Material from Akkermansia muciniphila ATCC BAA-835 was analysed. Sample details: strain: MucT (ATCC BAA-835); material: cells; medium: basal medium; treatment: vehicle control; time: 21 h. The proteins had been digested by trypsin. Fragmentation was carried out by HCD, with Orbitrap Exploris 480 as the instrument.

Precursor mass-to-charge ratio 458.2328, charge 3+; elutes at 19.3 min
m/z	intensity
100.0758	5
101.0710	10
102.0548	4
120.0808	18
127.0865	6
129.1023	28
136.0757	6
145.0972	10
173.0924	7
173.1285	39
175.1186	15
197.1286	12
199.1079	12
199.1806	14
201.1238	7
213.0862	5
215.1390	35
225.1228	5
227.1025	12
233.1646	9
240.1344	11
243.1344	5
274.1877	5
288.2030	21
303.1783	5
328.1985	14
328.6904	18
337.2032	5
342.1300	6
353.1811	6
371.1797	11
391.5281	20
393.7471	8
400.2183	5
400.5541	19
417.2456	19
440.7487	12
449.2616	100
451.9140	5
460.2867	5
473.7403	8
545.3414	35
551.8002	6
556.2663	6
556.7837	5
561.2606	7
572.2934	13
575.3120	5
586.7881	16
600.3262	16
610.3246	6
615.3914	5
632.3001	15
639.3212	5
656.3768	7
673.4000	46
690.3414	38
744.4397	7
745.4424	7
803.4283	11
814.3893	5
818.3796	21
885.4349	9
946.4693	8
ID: SLPEKWAEEQR (99%)
Mods: none
Elemental formula: C60H93N17O20
Precursor mass error: -1.2 ppm
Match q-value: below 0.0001
Protein: Putative ATP-binding protein (Amuc_0350, B2UMY3)
Protein positions: 57-67
Organism: Akkermansia muciniphila
Observed mass: 1371.677 Da
Residues whose order the peaks leave open: S1-L2, P3-E4
Fragment annotation:
* 101.0710 = Imm-Q
* 102.0548 = Imm-E
* 173.1285 = a2
* 175.1186 = y1
* 201.1238 = b2
* 303.1783 = y2
* 391.5281 = y9+++
* 473.7403 = y7++
* 561.2606 = y4
* 586.7881 = y9++
* 632.3001 = y5
* 818.3796 = y6
* 946.4693 = y7